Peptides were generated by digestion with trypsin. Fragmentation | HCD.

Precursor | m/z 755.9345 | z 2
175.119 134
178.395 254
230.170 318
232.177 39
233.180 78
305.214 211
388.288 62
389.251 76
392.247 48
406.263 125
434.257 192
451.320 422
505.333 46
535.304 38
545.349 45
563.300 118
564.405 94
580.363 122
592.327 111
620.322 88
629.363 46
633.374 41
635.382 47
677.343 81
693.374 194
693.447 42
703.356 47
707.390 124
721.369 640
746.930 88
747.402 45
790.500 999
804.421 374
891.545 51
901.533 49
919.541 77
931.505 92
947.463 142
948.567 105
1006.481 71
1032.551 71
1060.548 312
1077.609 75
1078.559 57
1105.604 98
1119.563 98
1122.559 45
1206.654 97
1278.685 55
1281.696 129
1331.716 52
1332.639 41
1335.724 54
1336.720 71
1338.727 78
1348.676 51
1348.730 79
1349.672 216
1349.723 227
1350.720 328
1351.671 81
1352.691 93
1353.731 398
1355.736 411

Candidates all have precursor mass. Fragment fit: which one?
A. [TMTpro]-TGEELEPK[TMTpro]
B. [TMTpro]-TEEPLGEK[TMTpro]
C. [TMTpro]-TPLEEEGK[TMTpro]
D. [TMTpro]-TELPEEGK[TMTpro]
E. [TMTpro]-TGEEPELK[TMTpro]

E
Ion types: b and y; matched: 8 for A, 7 for B, 4 for C, 5 for D and 11 for E.

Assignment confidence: 0.99
Fragment ions: 451.320 (y1+), 564.405 (y2+), 693.447 (y3+), 790.500 (y4+), 919.541 (y5+), 1105.604 (y7+), 406.263 (b1+), 592.327 (b3+), 721.369 (b4+), 947.463 (b6+), 1060.548 (b7+), 901.533 (y5-H2O+), 703.356 (b4-H2O+), 693.374 (a4+), 1032.551 (a7+), 746.930 (prec-H2O++), 305.214 (cleaved tag)